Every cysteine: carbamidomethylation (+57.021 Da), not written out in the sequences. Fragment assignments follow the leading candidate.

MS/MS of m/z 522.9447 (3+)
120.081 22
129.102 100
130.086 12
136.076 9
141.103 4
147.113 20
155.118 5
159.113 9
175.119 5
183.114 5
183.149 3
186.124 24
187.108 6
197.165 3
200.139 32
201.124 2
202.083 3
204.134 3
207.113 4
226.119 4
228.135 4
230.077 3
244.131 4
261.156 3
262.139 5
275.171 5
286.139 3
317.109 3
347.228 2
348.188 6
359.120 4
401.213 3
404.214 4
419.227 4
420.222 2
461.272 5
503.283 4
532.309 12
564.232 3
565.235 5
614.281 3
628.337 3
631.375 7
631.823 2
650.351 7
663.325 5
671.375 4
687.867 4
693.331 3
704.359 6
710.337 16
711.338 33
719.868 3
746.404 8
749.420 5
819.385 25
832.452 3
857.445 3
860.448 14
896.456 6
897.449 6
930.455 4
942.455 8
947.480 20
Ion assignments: 147.113: y1 | 275.171: y3 | 404.214: y4 | 503.283: y5 | 650.351: y6 | 749.420: y7 | 896.456: y8 | 663.325: y12²⁺ | 719.868: y13²⁺ | 671.375: b6 | 129.102: y1-H2O | 130.086: y1-NH3 | 200.139: y2-H2O | 201.124: y2-NH3 | 832.452: y8-CH4SO | 687.867: y13-CH4SO²⁺ | 141.103: b3-H2O²⁺ | 120.081: imm(F)
Best match: KIGEDKM[+15.9949]VFVEGAK
Reliability: firm
Modified residues: oxidation on M7; Chemical formula: C69H115N17O22S; Observed mass: 1565.812 Da

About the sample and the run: The sample: organism: Metallosphaera javensis and Candidatus Micrarchaeota ARM-1; material: whole cells; treatment: co-culture with symbiont ARM-1. The peptides come from proteins digested with trypsin. Spectra were recorded on Orbitrap Exploris 480 using HCD fragmentation.